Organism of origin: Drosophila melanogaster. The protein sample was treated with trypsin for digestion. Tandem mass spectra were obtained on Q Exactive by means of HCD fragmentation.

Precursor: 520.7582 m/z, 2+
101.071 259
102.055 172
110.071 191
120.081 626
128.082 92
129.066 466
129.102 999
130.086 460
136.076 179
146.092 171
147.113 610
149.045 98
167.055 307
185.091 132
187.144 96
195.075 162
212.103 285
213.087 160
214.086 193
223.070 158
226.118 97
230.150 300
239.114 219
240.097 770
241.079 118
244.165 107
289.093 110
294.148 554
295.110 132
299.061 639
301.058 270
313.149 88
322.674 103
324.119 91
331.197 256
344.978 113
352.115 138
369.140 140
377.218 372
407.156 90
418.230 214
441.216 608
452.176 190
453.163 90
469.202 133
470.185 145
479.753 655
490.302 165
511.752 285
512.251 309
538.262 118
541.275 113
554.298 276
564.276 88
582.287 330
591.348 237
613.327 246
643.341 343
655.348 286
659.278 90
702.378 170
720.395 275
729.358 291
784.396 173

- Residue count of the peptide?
  It contains 8 residues.

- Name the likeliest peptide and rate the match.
  QQETLFM[Oxidation]K
Chance of being right: 0.99

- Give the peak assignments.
  147.113 is y1 | 294.148 is y2 | 441.216 is y3 | 554.298 is y4 | 655.348 is y5 | 784.396 is y6 | 129.102 is y1-H2O | 130.086 is y1-NH3 | 230.150 is y2-CH4SO | 377.218 is y3-CH4SO | 490.302 is y4-CH4SO | 591.348 is y5-CH4SO | 720.395 is y6-CH4SO | 239.114 is b2-H2O | 240.097 is b2-NH3 | 369.140 is b3-NH3 | 469.202 is b4-H2O | 470.185 is b4-NH3 | 582.287 is b5-H2O | 729.358 is b6-H2O | 101.071 is a1 | 511.752 is precursor-H2O(2+) | 102.055 is immonium E | 120.081 is immonium F | 512.251 is precursor-H2O(2+)+i

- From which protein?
  Protein no-on-transient A (nonA, Q04047), residues 599 to 606; number of other genes with the same peptide: 1.